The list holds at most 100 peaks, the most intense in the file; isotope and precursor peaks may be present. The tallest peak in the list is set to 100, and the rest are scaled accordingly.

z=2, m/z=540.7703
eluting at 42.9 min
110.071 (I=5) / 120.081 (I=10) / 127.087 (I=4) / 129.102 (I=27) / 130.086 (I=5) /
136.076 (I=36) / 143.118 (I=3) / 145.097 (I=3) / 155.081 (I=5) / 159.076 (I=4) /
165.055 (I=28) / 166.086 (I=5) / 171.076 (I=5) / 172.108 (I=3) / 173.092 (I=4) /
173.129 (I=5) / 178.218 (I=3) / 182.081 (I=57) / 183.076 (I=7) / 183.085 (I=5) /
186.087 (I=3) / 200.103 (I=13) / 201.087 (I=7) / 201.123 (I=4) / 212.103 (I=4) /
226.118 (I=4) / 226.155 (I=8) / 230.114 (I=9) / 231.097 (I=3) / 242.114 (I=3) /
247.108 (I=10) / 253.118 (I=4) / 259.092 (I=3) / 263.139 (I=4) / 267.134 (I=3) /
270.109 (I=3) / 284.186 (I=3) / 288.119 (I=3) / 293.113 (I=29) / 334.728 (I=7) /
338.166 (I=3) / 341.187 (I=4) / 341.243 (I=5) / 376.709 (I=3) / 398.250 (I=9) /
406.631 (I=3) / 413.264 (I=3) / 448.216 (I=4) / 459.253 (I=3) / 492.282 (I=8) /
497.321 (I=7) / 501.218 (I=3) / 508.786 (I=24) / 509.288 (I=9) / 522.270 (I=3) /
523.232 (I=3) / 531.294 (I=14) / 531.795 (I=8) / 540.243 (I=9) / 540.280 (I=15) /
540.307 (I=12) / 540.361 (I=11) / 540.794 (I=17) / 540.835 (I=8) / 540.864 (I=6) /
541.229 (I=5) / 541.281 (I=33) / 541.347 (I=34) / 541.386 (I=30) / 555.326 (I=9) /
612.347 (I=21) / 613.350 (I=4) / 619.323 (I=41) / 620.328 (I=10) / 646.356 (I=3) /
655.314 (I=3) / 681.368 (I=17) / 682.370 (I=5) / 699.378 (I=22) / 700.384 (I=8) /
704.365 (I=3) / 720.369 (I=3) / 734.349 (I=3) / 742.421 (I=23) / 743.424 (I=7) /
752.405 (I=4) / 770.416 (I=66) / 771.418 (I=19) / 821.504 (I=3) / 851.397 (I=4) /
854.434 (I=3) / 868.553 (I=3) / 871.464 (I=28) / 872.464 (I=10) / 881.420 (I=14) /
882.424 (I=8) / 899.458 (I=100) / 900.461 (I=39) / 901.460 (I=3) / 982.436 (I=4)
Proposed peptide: RLQVDSAEY, 0.99
Mods: none; Calculated mass: 1079.5247 Da; Mass error: +1.2 ppm; Bond coverage: 6 of 8; Observed mass: 1079.526 Da; Stretches of unproven order: R1-Q3
Identified fragments:
mz,ion
136.076,immonium Y
159.076,internal SA
173.092,internal AE-CO
182.081,y1
183.076,internal AE-H2O
183.085,y1 13C
201.087,internal AE
270.109,internal SAE-H2O
288.119,internal SAE
293.113,y2-H2O
341.187,b6-H2O++
376.709,b7-H2O++
398.250,b3
497.321,b4
612.347,b5
613.350,b5 13C
681.368,b6-H2O
682.370,b6-H2O 13C
699.378,b6
700.384,b6 13C
742.421,a7
743.424,a7 13C
752.405,b7-H2O
770.416,b7
771.418,b7 13C
871.464,a8
872.464,a8 13C
899.458,b8
900.461,b8 13C
901.460,b8 13C2

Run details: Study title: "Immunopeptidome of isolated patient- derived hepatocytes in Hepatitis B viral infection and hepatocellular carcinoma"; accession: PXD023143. This one is from Homo sapiens. Sample conditions: extract: HLA-I bound peptides (immunoprecipitation). Digestion: none; peptides measured without protease treatment. Fragmentation: HCD; instrument: Orbitrap Fusion Lumos.